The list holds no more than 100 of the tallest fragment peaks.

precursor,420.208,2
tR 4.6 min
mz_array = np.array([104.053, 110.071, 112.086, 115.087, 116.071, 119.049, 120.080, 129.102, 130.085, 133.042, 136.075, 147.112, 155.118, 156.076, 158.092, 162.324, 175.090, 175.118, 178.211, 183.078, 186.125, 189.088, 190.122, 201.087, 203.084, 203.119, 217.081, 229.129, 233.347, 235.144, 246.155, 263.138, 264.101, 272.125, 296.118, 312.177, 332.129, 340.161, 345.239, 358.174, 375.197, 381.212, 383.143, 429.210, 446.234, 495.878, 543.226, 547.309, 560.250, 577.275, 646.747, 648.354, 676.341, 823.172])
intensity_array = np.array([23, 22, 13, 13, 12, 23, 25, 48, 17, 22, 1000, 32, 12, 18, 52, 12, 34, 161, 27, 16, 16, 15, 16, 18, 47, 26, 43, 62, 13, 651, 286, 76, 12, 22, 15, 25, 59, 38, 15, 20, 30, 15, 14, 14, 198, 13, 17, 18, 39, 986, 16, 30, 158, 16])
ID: YVMAEAR
Confidence: confident
Alternative assignments: none close
Modified residues: none
Chemical formula: C36H58N10O11S
Monoisotopic mass: 838.4007 Da
Intensity explained: 86%
Order not shown by the fragments: none
Peak identities: 104.053 -> M immonium, 112.086 -> R-NH3 immonium, 136.075 -> Y immonium, 158.092 -> y1-NH3, 175.090 -> internal MA-CO, 175.118 -> y1, 183.078 -> internal AE-H2O, 201.087 -> internal AE, 203.084 -> internal MA, 229.129 -> y2-NH3, 235.144 -> a2, 246.155 -> y2, 263.138 -> b2, 272.125 -> internal AEA, 332.129 -> internal MAE, 358.174 -> y3-NH3, 375.197 -> y3, 429.210 -> y4-NH3, 446.234 -> y4, 560.250 -> y5-NH3, 577.275 -> y5, 676.341 -> y6

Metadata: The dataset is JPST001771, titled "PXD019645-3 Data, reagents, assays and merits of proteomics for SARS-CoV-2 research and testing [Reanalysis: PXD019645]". The proteins had been digested by trypsin. For these measurements the instrument was Orbitrap Fusion Lumos.